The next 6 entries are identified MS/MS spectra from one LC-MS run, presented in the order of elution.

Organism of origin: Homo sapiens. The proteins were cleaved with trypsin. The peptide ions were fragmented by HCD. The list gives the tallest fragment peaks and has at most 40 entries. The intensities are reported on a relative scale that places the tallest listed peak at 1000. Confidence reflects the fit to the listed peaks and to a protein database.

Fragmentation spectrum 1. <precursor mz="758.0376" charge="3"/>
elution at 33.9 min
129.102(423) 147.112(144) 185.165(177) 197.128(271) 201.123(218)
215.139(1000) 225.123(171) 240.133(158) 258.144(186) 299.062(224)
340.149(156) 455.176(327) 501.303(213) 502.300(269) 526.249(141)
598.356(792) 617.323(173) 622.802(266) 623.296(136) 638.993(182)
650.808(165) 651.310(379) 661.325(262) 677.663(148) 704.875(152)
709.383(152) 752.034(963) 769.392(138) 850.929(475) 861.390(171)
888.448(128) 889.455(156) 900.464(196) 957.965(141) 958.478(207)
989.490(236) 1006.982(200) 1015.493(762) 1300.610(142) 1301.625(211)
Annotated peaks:
129.102 → y1-H2O
147.112 → y1
215.139 → a2
225.123 → b2-H2O
258.144 → y2-NH3
340.149 → b3-H2O
455.176 → b4-H2O
502.300 → y4
617.323 → y5
704.875 → y11^2
752.034 → prec-H2O^3
769.392 → y12^2
850.929 → y13^2
861.390 → y7
900.464 → y14^2
957.965 → y15^2
989.490 → y8
1006.982 → y16-NH3^2
1015.493 → y16^2
Proposed peptides:
* EIDDVYEKYKKEDDLNQK: confident, 99%
Monoisotopic mass: 2271.0907 Da; Intensity explained: 57%; Residues whose order the peaks leave open: E1-I2, K8-K10, E12-D13, L15-Q17

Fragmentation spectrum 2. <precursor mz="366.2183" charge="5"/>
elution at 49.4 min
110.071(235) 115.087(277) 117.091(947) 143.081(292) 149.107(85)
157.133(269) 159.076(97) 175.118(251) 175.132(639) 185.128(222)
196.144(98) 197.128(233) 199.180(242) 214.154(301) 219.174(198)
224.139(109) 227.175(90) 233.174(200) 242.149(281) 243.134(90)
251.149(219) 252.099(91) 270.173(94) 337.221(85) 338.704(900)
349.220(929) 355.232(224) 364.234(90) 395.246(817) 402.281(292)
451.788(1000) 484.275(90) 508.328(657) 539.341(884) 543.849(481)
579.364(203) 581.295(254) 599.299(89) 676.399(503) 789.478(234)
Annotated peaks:
110.071 → imm. H
115.087 → internal AA-CO
143.081 → internal AA
157.133 → internal AL-CO
175.118 → y1
185.128 → internal AL
199.180 → internal IL-CO
214.154 → a2
224.139 → b2-H2O
227.175 → internal IL
242.149 → b2
243.134 → internal LE
251.149 → internal IH
270.173 → y4^2
337.221 → b3-H2O
338.704 → y5^2
355.232 → b3
364.234 → internal IIH
395.246 → y6^2
402.281 → y3
451.788 → y7^2
484.275 → b4
508.328 → y8^2
539.341 → y4
543.849 → y9^2
579.364 → y10^2
581.295 → b5-H2O
599.299 → b5
676.399 → y5
789.478 → y6
Proposed peptides:
* QILEDAAALIIHHVKR: confident, 99%
Monoisotopic mass: 1826.0527 Da; Intensity explained: 74%; Residues whose order the peaks leave open: Q1-I2, V14-K15

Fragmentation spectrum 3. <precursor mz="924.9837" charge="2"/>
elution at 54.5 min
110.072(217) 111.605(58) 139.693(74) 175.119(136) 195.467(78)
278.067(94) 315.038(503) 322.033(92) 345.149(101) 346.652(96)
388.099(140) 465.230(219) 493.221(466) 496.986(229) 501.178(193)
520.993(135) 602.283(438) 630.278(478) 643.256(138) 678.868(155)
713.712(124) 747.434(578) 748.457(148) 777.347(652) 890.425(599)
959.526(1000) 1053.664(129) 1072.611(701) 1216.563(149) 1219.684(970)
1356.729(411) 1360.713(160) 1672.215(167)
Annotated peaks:
110.072 → imm. H
175.119 → y1
493.221 → b4
602.283 → a5
630.278 → b5
678.868 → y11^2
777.347 → b6
890.425 → b7
959.526 → y8
1072.611 → y9
1219.684 → y10
1356.729 → y11
Proposed peptides:
* (-17.03)-QIMHHFIPDLLFAQR: fairly confident, 90%
Monoisotopic mass: 1847.9505 Da; Intensity explained: 63%; Residues whose order the peaks leave open: Q1-H4, P8-Q14

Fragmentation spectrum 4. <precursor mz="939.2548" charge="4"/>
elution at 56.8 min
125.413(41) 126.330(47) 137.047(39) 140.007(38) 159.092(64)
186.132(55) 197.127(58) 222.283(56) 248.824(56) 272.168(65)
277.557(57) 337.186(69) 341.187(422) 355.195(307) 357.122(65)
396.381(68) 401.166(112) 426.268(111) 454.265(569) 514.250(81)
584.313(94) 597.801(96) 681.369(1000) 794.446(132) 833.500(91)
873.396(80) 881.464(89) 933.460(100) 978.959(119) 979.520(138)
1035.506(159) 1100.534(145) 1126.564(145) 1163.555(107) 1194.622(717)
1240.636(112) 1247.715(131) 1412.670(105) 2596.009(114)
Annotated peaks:
197.127 → b2
272.168 → y2
337.186 → b4-H2O
341.187 → y7^2
355.195 → b4
401.166 → internal PTSD
426.268 → a5
454.265 → b5
514.250 → internal PTSDL
584.313 → y6
597.801 → y12^2
681.369 → y7
794.446 → y8
1194.622 → y12
1247.715 → b13
1412.670 → y14
Proposed peptides:
* PVSAVPPLATNTVSPSLALLANNLSMPTSDLPPGASPR isolated at M+1: fairly confident, 90%
Monoisotopic mass: 3751.9819 Da; Intensity explained: 67%; Residues whose order the peaks leave open: P1-V2, S3-A4, P6-V13, S14-L24, S25-M26, P27-D30, P33-S36, P37-R38

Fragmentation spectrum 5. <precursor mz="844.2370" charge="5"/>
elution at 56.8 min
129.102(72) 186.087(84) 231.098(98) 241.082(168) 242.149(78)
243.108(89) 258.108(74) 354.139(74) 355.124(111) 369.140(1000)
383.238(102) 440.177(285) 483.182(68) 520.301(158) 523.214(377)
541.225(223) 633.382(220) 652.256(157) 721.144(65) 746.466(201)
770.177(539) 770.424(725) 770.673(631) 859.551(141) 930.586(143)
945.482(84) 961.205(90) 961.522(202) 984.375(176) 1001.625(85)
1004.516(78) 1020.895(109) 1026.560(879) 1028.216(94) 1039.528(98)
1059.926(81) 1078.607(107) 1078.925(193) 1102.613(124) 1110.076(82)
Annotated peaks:
129.102 → y1-H2O
186.087 → internal NA
231.098 → internal TE
241.082 → b2
242.149 → internal QI
243.108 → internal NAG
258.108 → internal EQ
369.140 → b3
383.238 → y3
440.177 → b4
520.301 → y4
523.214 → b5-H2O
541.225 → b5
633.382 → y5
652.256 → b6-H2O
746.466 → y6
859.551 → y7
930.586 → y8
1001.625 → y9
1026.560 → y28^3
Proposed peptides:
* (-17.03)-QEQATEENAGVPVGPHLSLAYEDKQILEDAAALIIHHVK: fairly confident, 90%
Monoisotopic mass: 4216.1441 Da; Intensity explained: 55%; Residues whose order the peaks leave open: Q1-E2, E6-V11, P12-A30, H37-K39

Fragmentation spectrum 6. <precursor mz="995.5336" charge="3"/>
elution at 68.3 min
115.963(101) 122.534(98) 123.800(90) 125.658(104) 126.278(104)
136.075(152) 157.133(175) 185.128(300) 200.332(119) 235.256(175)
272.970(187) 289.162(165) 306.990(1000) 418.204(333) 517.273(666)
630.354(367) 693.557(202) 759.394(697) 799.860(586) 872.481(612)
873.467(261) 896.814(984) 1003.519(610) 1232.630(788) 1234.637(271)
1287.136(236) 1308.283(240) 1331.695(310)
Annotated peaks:
157.133 → a2
185.128 → b2
289.162 → y2
418.204 → y3
517.273 → y4
630.354 → y5
759.394 → y6
872.481 → y7
1003.519 → y8
1232.630 → y10
1234.637 → y21-NH3^2
1331.695 → y11
Proposed peptides:
* ALINSQELGDEKIQIVTQMLELVENR isolated at M+1: fairly confident, 85%
Monoisotopic mass: 2982.5696 Da; Intensity explained: 53%; Residues whose order the peaks leave open: A1-L2, I3-I15, T17-Q18, N25-R26